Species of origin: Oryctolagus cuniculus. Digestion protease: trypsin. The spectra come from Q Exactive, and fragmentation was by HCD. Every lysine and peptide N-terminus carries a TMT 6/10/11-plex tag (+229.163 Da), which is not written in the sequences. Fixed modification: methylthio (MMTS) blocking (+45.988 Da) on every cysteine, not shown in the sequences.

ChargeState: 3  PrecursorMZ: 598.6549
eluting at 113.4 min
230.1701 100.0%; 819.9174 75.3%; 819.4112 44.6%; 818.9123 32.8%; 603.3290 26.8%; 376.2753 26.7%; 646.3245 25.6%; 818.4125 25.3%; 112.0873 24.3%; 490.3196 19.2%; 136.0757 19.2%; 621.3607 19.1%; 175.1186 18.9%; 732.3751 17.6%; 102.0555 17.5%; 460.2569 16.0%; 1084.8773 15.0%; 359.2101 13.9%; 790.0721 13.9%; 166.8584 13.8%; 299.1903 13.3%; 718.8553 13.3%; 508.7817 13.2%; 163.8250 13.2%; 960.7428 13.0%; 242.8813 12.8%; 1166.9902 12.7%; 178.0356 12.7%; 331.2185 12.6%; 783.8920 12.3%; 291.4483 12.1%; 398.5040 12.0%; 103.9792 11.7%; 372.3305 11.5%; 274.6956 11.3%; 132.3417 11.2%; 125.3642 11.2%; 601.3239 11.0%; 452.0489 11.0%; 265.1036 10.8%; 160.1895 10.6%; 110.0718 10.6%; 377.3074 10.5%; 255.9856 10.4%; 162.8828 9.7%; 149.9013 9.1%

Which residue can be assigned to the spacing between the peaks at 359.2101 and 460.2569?
Subtraction gives 101.0468, which matches the residue mass of threonine (T) (101.0477).

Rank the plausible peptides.
ETEGLREEMNK
Est. probability: 99%

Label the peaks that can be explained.
imm. E 102.06, imm. R-NH3 112.09, intact tag 230.17, a1 331.22, b1 359.21, y1 376.28, b2 460.26, y2 490.32, y8^2 603.33, y3 621.36, b4 646.32